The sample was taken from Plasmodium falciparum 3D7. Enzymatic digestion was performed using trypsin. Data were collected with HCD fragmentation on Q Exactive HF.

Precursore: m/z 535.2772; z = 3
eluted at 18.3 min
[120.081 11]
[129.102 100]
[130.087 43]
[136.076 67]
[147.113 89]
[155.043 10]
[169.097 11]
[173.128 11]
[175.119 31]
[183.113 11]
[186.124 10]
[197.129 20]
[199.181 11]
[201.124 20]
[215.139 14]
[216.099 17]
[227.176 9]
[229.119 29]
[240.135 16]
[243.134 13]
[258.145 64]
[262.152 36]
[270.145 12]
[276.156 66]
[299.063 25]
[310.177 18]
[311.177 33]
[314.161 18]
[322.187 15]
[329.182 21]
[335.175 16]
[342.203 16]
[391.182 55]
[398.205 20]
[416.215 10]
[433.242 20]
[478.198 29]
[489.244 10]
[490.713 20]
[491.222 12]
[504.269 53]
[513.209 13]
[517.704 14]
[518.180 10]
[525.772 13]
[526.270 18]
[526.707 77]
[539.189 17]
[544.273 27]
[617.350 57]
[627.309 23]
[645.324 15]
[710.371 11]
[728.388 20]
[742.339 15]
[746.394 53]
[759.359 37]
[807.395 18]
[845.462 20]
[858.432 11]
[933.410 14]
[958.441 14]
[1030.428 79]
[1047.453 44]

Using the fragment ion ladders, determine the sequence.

The neutral mass calculated from the precursor m/z 535.2772 and charge 3+ is 1602.810 Da.

From a start of water plus a proton (19.018), the y ions read from the C-terminal end:
y1 147.113: +128.095 = K
y2 276.156: +129.043 = E
y3 391.182: +115.026 = D
y4 504.269: +113.087 = L/I
y5 617.350: +113.081 = L/I
y6 746.394: +129.044 = E
y7 845.462: +99.068 = V
Interval from the last y ion to the full peptide (MH+): 758.36 = unidentified residues

Start at 1.007 (a proton) and follow the b series from the N-terminus:
b? 329.182: +328.175 = unidentified residues
b? 416.215: +87.033 = S
b? 544.273: +128.058 = Q
b? 645.324: +101.051 = T
b? 759.359: +114.035 = N
b? 858.432: +99.073 = V

Result: (328.175 Da)SQTNVELLDEK, incomplete where a mass is shown. L stands for leucine or isoleucine, which have the same mass.

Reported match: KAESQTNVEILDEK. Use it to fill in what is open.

328.175 = KAE (calculated 328.175)
The peptide's calculated mass is 1602.810 Da.

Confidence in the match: 99%
Fragment ions: 129.10 y1-H2O, 130.09 y1-NH3, 147.11 y1, 183.11 b2-NH3, 199.18 internal IL-CO, 201.12 internal VE-CO, 215.14 internal EI-CO, 216.10 internal SQ, 227.18 internal IL, 229.12 internal VE, 243.13 internal EI, 258.15 y2-H2O, 276.16 y2, 314.16 b6-H2O 2+, 329.18 b3, 342.20 internal VEI, 391.18 y3, 398.21 b4-H2O, 416.22 b4, 504.27 y4, 544.27 b5, 617.35 y5, 627.31 b6-H2O, 645.32 b6, 728.39 y6-H2O, 742.34 b7-NH3, 746.39 y6, 759.36 b7, 845.46 y7, 858.43 b8